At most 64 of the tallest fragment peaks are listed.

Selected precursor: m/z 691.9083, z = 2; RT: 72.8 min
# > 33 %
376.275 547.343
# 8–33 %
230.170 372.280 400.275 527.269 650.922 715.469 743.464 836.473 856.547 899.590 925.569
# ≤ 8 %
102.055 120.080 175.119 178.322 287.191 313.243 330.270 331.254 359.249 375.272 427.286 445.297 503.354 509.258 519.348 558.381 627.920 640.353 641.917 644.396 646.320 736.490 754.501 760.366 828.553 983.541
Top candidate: [+229.1629]-GIFPVLC[+47.9847]K[+229.1629]
Est. probability: 90%
Share of listed intensity explained: 79%; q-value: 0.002; Protein's organism: Mus musculus; Stretches of unproven order: none
Assigned peaks:
ion	m/z
y1	376.275
y2	527.269
y3	640.353
y5	836.473
y6	983.541
b1	287.191
b2	400.275
b3	547.343
b4	644.396
b5	743.464
b6	856.547
y1-NH3	359.249
y2-H2O	509.258
a2	372.280
a3	519.348
a5	715.469
a6	828.553
imm. F	120.080
tag ion	230.170

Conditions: The biological material was derived from Mus musculus. The digest was prepared with trypsin. The mass spectrometer used for acquisition was Orbitrap Fusion Lumos.